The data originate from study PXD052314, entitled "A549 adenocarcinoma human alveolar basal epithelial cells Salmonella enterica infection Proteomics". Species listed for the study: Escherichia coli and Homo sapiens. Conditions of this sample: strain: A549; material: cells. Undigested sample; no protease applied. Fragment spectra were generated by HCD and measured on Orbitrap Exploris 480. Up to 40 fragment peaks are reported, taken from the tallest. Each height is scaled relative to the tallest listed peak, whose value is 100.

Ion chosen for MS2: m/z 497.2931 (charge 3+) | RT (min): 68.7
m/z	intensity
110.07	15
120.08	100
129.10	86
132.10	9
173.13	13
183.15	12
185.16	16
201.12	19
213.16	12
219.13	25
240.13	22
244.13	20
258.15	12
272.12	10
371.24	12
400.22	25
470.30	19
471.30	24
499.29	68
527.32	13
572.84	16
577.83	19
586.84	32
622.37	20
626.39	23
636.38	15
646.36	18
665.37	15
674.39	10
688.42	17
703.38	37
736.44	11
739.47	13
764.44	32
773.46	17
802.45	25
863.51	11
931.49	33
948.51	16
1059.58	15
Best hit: KDGVVFGVEKLVLS [confident]
Molecular formula: C69H116N16O20; Calculated monoisotopic mass: 1488.8552 Da; Matched intensity: 63%; Bonds covered: 10 of 13; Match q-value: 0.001; Source protein: Proteasome subunit alpha type-3 (PSMA3, P25788); Organism: Homo sapiens; Order taken from the database: K1-D2, G3-V4, L13-S14
What each peak is: 120.08: imm. F | 499.29: b5 | 703.38: b7 | 931.49: b9 | 586.84: b11++ | 400.22: b4 | 802.45: b8 | 219.13: y2 | 471.30: a5 | 240.13: EK-H2O internal | 244.13: b2 | 201.12: y2-H2O | 470.30: VEKL internal | 577.83: b11-H2O++ | 646.36: b6 | 688.42: y6 | 185.16: LV-CO internal | 1059.58: b10 | 636.38: b12++ | 213.16: LV internal | 258.15: EK internal | 272.12: DGV internal